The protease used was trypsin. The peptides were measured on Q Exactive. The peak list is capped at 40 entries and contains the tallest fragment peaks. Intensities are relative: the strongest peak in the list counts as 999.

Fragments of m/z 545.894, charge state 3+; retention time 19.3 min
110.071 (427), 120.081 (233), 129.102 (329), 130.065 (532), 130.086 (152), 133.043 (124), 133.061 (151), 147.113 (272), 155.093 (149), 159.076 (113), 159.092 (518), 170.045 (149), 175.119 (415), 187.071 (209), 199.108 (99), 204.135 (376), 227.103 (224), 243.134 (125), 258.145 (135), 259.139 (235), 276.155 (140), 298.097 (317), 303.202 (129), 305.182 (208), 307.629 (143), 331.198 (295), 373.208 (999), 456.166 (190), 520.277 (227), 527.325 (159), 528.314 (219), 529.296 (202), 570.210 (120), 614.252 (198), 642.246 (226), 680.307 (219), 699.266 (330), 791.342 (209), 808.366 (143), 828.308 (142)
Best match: HC(cam)TGWGEQC(cam)FPEK
Match probability: 99%
Modifications: carbamidomethylation on C2 and carbamidomethylation on C9
Matched intensity: 63%
Cleavages seen: 10 of 12
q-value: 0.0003
Measured neutral mass: 1634.660 Da
Assigned peaks:
- 373.208: y3
- 159.092: immonium W
- 110.071: immonium H
- 699.266: b6
- 129.102: y1-H2O
- 298.097: b2
- 147.113: y1
- 120.081: immonium F
- 520.277: y4
- 642.246: b5
- 227.103: internal PE
- 680.307: y5
- 187.071: internal GE
- 791.342: y6-NH3
- 614.252: a5
- 456.166: b4
- 130.086: y1-NH3
- 808.366: y6
- 828.308: b7
- 276.155: y2
- 258.145: y2-H2O
- 133.043: immonium C(cam)
- 159.076: internal TG
- 199.108: internal PE-CO